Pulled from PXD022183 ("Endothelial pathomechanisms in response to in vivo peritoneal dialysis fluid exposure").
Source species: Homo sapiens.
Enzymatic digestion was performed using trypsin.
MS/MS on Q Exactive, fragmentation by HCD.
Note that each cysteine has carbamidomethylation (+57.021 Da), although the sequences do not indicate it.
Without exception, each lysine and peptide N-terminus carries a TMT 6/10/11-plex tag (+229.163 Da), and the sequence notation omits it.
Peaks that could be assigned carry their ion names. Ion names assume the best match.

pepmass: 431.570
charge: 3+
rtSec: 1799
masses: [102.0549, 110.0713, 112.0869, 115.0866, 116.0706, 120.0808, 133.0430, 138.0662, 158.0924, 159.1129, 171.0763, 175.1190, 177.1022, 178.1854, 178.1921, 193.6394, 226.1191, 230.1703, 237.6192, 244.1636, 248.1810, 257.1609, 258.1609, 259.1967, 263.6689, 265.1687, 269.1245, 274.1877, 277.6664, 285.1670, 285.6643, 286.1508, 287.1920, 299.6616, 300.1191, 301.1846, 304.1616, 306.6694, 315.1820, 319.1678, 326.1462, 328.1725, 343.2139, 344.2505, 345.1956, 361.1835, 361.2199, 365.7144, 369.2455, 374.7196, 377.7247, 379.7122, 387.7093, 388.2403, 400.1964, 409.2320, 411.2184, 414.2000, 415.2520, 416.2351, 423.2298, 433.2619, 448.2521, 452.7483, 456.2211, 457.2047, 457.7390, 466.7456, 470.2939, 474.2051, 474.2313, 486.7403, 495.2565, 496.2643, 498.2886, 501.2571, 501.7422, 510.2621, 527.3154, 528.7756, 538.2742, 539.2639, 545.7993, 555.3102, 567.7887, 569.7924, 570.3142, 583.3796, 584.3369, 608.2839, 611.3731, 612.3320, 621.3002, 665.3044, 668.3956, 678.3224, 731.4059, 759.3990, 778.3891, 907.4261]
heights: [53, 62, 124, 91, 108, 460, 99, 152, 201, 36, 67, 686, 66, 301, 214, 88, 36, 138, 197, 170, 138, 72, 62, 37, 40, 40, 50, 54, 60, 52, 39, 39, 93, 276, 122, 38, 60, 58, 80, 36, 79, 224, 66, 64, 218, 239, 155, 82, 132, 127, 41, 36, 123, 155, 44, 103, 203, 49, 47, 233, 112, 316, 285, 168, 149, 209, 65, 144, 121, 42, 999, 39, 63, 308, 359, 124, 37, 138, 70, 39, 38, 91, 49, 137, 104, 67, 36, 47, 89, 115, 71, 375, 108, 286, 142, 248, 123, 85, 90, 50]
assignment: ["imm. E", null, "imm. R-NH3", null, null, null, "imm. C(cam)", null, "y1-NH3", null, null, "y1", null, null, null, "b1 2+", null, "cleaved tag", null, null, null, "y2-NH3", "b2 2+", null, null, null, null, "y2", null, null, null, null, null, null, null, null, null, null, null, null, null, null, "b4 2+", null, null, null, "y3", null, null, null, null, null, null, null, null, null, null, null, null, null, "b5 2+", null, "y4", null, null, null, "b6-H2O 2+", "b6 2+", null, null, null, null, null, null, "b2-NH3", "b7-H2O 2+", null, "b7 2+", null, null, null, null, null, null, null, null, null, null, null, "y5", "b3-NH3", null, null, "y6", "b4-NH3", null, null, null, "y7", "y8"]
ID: RELGCSSVR (secure, 99%)
Backbone bonds with an ion: 8 of 8; Precursor neutral mass: 1291.688 Da